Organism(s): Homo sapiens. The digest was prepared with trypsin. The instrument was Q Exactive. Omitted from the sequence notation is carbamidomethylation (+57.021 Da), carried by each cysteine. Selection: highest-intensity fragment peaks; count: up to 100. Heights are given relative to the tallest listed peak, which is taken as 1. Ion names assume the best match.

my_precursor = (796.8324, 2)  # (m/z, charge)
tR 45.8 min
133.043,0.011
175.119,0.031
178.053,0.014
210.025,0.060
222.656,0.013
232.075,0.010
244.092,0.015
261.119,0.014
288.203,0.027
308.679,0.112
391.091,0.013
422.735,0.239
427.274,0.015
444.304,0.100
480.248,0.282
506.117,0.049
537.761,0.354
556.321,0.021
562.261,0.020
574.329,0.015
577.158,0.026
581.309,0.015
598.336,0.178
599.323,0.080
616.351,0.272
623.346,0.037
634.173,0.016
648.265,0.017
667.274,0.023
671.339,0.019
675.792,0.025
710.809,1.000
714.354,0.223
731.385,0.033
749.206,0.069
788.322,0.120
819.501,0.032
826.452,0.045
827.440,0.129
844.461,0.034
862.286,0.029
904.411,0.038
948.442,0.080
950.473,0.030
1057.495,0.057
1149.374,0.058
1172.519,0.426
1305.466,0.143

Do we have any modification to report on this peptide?
The answer is no.

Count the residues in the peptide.
14 residues.

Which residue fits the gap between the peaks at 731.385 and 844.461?
Gap: 113.076 | Match: leucine or isoleucine (L/I) | Residue mass: 113.084

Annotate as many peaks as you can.
175.12 is y1+, 288.20 is y2+, 444.30 is y3+, 616.35 is y5+, 731.39 is y6+, 844.46 is y7+, 422.74 is y7++, 480.25 is y8++, 537.76 is y9++, 710.81 is y12++, 244.09 is b3+, 634.17 is b6+, 749.21 is b7+, 862.29 is b8+, 1149.37 is b11+, 1305.47 is b12+, 427.27 is y3-NH3+, 598.34 is y5-H2O+, 599.32 is y5-NH3+, 714.35 is y6-NH3+, 826.45 is y7-H2O+, 827.44 is y7-NH3+, 1057.50 is y9-NH3+, 1172.52 is y10-NH3+, 788.32 is precursor-NH3++, 232.08 is internal-AC, 391.09 is internal-CDD, 506.12 is internal-CDDD, 133.04 is Imm-C(cam)

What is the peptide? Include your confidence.
- GDACDDDIDGDRIR (0.99)

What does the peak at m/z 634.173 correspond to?
The signal at m/z 634.173 corresponds to b6+, namely the first 6 residues (GDACDD), charge 1+.

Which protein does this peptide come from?
Cartilage oligomeric matrix protein (COMP, P49747), residues 368 to 381.

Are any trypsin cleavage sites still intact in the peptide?
Total missed: 1 (after R12).